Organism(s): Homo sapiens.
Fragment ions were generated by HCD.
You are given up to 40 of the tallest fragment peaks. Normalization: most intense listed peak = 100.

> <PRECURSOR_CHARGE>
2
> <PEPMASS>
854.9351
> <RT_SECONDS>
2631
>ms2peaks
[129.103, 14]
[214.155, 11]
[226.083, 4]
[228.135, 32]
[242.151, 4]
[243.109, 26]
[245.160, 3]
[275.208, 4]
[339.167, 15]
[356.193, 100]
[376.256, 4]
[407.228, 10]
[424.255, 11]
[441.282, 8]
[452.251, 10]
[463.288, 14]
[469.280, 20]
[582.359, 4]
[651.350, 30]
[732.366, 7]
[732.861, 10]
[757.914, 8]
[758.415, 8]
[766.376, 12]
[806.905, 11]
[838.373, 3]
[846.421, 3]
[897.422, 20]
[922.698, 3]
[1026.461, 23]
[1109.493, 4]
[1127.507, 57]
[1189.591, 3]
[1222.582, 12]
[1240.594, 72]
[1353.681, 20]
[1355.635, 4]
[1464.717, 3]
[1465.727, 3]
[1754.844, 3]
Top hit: INQILTEMDGMSTKK
Estimated confidence: high, 99%
Modified residues: none | Elemental formula: C71H125N19O25S2 | Matched intensity: 88% | Protein: Transitional endoplasmic reticulum ATPase (VCP, P55072) | Residues: 601-615 | Organism: Homo sapiens | Order taken from the database: I1-N2, G10-M11
Peak assignments: 129.103 is y1-18, 214.155 is int(QI-28), 228.135 is b2, 242.151 is int(QI), 243.109 is int(NQ), 275.208 is y2, 339.167 is b3-17, 356.193 is b3, 376.256 is y3, 441.282 is a4, 452.251 is b4-17, 463.288 is y4, 469.280 is b4, 582.359 is b5, 651.350 is y6, 732.366 is y13-18^2+, 732.861 is y13-17^2+, 766.376 is y7, 846.421 is parent-17^2+, 897.422 is y8, 1026.461 is y9, 1109.493 is y10-18, 1127.507 is y10, 1222.582 is y11-18, 1240.594 is y11, 1353.681 is y12, 1464.717 is y13-17, 1465.727 is y13-17 M+1